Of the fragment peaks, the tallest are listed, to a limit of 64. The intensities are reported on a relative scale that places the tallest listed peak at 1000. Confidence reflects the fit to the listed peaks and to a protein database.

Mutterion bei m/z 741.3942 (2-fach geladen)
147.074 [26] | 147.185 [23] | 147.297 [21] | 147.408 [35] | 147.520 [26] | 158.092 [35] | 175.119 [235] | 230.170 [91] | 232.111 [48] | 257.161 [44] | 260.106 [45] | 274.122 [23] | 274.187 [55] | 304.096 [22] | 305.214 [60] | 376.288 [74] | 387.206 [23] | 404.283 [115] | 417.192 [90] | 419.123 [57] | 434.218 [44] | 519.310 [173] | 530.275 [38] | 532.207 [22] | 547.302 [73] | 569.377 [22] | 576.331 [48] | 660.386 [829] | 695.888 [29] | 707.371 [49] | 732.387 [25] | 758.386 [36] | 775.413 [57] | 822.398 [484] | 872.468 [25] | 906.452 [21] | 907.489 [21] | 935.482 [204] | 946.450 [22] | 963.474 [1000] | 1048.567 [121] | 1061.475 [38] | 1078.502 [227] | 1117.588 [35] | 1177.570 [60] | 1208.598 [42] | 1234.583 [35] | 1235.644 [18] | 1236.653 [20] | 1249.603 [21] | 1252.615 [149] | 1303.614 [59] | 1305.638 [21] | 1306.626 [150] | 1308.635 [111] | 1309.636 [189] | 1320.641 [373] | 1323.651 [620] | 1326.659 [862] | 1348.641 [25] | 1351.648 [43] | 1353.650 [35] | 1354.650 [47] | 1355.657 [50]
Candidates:
  (tmtpro)-VDGMDILC(cam)VR (prob. 99%)
Calculated mass: 1480.7703 Da
Mass error: +2.4 ppm
From protein: Pyruvate dehydrogenase E1 component subunit alpha, somatic form, mitochondrial (Pdha1, P35486)
Organism: Mus musculus
Order taken from the database: none
Annotated peaks: y1 (175.119), y2 (274.187), y3 (434.218), y4 (547.302), y5 (660.386), y6 (775.413), y7 (906.452), y8 (963.474), y9 (1078.502), b1 (404.283), b2 (519.310), b3 (576.331), b4 (707.371), b5 (822.398), b6 (935.482), b7 (1048.567), b8 (1208.598), y1-NH3 (158.092), y2-NH3 (257.161), y3-NH3 (417.192), y4-NH3 (530.275), y6-NH3 (758.386), y8-NH3 (946.450), y9-NH3 (1061.475), a1 (376.288), a6 (907.489), p-H2O^2 (732.387), internal-C(cam)V-CO (232.111), internal-C(cam)V (260.106), internal-LC(cam) (274.122), internal-DGM (304.096), internal-ILC(cam) (387.206), internal-DGMD (419.123), tag ion (305.214)

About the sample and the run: The study covers Acyrthosiphon pisum and Mus musculus. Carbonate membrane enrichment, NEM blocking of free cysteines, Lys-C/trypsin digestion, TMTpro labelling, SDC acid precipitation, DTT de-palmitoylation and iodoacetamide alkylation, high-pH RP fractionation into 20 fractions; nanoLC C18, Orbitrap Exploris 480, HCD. Experimental condition: material: tissue membrane protein fraction (pooled TMT mix of six tissues); tmt channels: kidney, heart, brain, liver, brown adipose tissue, white adipose tissue (2 replicates each), tissue mixture; extract: SDC-ACE enriched de-palmitoylated peptides; method: TMTpro labelling, high pH RP fractionation, Orbitrap Exploris 480, HCD; fraction: high pH fraction 05. Proteolysis was carried out with trypsin. Tandem mass spectra were obtained by HCD.